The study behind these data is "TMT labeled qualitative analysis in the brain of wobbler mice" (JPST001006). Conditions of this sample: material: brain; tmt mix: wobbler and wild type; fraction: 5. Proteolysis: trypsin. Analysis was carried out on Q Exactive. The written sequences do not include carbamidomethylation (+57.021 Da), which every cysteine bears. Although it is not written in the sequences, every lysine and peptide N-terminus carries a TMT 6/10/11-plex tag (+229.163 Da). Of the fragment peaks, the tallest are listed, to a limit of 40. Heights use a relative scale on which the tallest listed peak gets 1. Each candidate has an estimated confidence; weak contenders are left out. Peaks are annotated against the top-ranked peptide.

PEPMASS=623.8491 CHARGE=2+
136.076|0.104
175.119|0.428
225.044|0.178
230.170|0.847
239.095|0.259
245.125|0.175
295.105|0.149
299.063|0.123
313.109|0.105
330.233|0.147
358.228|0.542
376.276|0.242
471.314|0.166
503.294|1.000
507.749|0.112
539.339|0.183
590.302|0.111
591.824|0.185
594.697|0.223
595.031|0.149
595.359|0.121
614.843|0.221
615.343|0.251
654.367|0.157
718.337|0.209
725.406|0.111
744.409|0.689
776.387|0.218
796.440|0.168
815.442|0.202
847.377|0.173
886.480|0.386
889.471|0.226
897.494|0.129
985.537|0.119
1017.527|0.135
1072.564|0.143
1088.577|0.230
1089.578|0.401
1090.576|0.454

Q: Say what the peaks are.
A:
| m/z | ion |
|---|---|
| 503.294 | y5 |
| 230.170 | intact tag |
| 744.409 | b5 |
| 358.228 | b1 |
| 175.119 | y1 |
| 886.480 | b7 |
| 615.343 | precursor-NH3^2 |
| 889.471 | y9 |
| 614.843 | precursor-H2O^2 |
| 776.387 | y8 |
| 815.442 | b6 |
| 245.125 | y2-NH3 |
| 471.314 | b2 |
| 330.233 | a1 |
| 1072.564 | b9 |
| 985.537 | b8 |

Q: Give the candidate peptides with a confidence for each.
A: QLSADAAVSR (high)

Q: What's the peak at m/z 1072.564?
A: m/z 1072.564 is identified as b9, representing the first 9 residues (QLSADAAVS), charge 1+.

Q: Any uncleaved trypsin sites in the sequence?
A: No site was missed.

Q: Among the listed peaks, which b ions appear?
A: b1, b2, b5, b6, b7, b8 and b9.

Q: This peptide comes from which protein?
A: Protein phosphatase 1 regulatory subunit 29 (Elfn2, Q68FM6), residues 620 to 629.